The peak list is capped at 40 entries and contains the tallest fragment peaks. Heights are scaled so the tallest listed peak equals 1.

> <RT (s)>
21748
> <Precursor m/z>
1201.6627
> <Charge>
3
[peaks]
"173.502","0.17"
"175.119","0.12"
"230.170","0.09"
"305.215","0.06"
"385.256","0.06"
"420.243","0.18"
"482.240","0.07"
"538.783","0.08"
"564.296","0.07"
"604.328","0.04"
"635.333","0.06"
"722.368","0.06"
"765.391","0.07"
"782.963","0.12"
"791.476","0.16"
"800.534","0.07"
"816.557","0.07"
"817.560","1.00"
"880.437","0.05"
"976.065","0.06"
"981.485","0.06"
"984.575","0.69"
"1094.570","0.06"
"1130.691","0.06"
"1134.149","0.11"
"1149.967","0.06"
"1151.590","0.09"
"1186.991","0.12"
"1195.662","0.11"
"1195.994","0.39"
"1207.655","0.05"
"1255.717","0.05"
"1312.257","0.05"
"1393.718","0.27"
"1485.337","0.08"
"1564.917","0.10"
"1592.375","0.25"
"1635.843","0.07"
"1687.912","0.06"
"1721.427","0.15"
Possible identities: {"[TMTpro]-DGSASGTTLLEALDC[Carbamidomethyl]ILPPTRPTDK[TMTpro]PLR": 0.99}
PTMs: a TMTpro tag on the N-terminus, carbamidomethylation on C15 and a TMTpro tag on K25
Molecular formula: C144[13C]14H266N38[15N]4O50S
Theoretical neutral mass: 3601.9635 Da
Backbone bonds with an ion: 15 of 27
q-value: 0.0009
Taxon: Mus musculus
Order not fixed by the main ion series: G2-S3, G6-T7, A12-D14, C15-L17, P18-R21, P22-D24, P26-L27
Peak labels:
175.119 → y1
385.256 → y3
817.560 → y4
1130.691 → y7
791.476 → y11++
984.575 → y14++
1134.149 → y17++
1592.375 → y27++
420.243 → b1
564.296 → b3
635.333 → b4
722.368 → b5
880.437 → b7
981.485 → b8
1094.570 → b9
1207.655 → b10
1635.843 → b14
1393.718 → b24++
800.534 → y4-NH3
1564.917 → y11-NH3
782.963 → y11-NH3++
976.065 → y14-NH3++
1195.662 → precursor-H2O+++
1195.994 → precursor-NH3+++
305.215 → cleaved tag

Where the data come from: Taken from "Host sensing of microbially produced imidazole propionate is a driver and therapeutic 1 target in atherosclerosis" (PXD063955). The biological material was derived from Mus musculus. Enzymatic digestion was performed using trypsin. Mass spectrometer Orbitrap Fusion, fragmentation HCD.